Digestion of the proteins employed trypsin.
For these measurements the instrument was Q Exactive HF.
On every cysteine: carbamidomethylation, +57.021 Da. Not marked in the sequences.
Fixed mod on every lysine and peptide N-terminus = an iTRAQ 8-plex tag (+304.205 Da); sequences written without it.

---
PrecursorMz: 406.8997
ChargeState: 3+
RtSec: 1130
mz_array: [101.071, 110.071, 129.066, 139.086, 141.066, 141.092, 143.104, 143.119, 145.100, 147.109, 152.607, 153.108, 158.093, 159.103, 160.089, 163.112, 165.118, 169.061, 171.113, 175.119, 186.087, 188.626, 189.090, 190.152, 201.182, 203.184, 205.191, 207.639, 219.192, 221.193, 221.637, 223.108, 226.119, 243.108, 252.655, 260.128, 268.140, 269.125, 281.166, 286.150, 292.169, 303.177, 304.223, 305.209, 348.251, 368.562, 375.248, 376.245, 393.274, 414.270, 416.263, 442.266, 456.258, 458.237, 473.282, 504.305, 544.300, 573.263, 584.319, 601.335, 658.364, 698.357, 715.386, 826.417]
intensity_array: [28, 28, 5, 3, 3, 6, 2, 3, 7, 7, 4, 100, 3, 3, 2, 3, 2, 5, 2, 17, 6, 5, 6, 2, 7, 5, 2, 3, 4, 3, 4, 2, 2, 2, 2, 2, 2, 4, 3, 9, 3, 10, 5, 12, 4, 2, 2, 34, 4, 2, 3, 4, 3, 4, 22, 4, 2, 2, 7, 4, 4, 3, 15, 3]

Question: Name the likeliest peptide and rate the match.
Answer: AQGGQGLQR
Confidence in the match: very strong

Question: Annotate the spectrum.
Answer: 101.07 [imm. Q], 158.09 [y1-NH3+], 175.12 [y1+], 243.11 [internal QGG], 286.15 [y2-NH3+], 303.18 [y2+], 348.25 [a1+], 376.25 [b1+], 416.26 [y3+], 456.26 [y4-NH3+], 473.28 [y4+], 504.31 [b2+], 544.30 [b3-NH3+], 584.32 [y5-NH3+], 601.34 [y5+], 658.36 [y6+], 698.36 [y7-NH3+], 715.39 [y7+], 826.42 [y8-NH3+]

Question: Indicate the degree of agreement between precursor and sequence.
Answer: Calculated m/z: 406.9001; error: -0.9 ppm.

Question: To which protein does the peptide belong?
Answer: Cysteine sulfinic acid decarboxylase (A0A8C2RK48), residues 419 to 427; number of other genes with the same peptide: 2.

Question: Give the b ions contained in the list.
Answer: b1 and b2.

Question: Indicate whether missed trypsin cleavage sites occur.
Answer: There are none.